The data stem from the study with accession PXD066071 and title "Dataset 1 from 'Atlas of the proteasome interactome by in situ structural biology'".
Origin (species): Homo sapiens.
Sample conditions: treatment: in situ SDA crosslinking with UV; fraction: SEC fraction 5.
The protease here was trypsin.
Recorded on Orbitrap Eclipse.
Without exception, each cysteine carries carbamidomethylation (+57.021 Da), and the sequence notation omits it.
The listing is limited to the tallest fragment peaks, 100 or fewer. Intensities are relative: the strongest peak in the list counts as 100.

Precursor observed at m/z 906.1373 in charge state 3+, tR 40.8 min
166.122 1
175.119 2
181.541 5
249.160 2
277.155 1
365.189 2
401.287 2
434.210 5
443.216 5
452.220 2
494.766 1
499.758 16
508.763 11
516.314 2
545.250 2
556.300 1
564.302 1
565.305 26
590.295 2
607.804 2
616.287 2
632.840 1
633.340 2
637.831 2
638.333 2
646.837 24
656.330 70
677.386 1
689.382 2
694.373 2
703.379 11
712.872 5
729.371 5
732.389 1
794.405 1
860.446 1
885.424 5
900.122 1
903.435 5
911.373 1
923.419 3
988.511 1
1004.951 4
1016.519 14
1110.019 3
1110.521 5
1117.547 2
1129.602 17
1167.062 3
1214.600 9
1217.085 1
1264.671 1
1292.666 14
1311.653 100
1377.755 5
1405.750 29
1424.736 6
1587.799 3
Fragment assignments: y1 (175.119); LY-CO internal (249.160); LY internal (277.155); b6++ (365.189); y3 (401.287); b8-H2O++ (443.216); b8++ (452.220); b9-H2O++ (499.758); b9++ (508.763); y4 (516.314); b4 (545.250); b10-H2O++ (556.300); b10++ (565.305); y10++ (607.804); b5 (616.287); b11-H2O++ (637.831); b11-H2O++ isotope (638.333); b11++ (646.837); y11++ (656.330); b12-H2O++ (694.373); b12++ (703.379); y12++ (712.872); b6 (729.371); y6 (732.389); y13++ (794.405); y7 (860.446); b8-H2O (885.424); b8 (903.435); y8 (988.511); b9 (1016.519); y9 (1117.547); b10 (1129.602); y10 (1214.600); a11 (1264.671); b11 (1292.666); y11 (1311.653); a12 (1377.755); b12 (1405.750); y12 (1424.736); y13 (1587.799)
Proposed sequence: RCLDAISSLLYLPPEQQTDDLLR (99%)
Modifications: only the fixed ones | Formula: C118H194N32O39S | Monoisotopic mass: 2715.3902 Da | Precursor error: -0.0 ppm | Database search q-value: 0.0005 | Protein's organism: Homo sapiens | Neutral mass: 2715.390 Da